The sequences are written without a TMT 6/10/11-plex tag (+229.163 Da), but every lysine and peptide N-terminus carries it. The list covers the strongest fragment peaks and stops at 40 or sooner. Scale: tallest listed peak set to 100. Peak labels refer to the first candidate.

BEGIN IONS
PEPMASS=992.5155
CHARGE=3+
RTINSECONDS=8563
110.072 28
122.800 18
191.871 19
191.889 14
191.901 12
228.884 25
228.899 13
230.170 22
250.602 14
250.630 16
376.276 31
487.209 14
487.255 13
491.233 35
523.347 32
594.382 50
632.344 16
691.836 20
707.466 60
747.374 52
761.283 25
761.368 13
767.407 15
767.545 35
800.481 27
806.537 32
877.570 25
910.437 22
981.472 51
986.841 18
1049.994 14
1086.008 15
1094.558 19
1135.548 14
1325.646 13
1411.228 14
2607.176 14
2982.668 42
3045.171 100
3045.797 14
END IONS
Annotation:
y4 707.47
b5 747.37
b7 981.47
y3 594.38
y2 523.35
y5 806.54
y1 376.28
immonium H 110.07
y6 877.57
cleaved tag 230.17
b6 910.44
b8 1094.56
p-NH3^3 986.84
b4 632.34
b18^2 1049.99
Peptide matches:
#1 DTSVDYALSNSFGFGGHNAVLAFK (fairly high)
Modifications: only the fixed ones | Theoretical neutral mass: 2974.5231 Da | Explained intensity: 46% | Cleavages seen: 11 of 23 | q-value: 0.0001 | Protein match: 3-oxoacyl-[acyl-carrier-protein] synthase 2 (fabF, A0AB74IBG8) | Organism: Lacticaseibacillus rhamnosus | Order taken from the database: D1-V4, S9-N18

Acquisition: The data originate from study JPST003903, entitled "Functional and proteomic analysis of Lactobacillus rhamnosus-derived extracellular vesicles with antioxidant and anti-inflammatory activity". The sample was prepared from Lacticaseibacillus rhamnosus. Recorded for this sample: strain: BS-Pro-8 (KCTC 15876BP); material: bacterial vesicles (extracellular vesicles and cell-derived vesicles, pooled); method: TMT 6-plex, nano-LC C18, Orbitrap Exploris 480; tmt channels: extracellular vesicles and cell-derived vesicles. Cleaved with trypsin. Method used for fragmentation: HCD.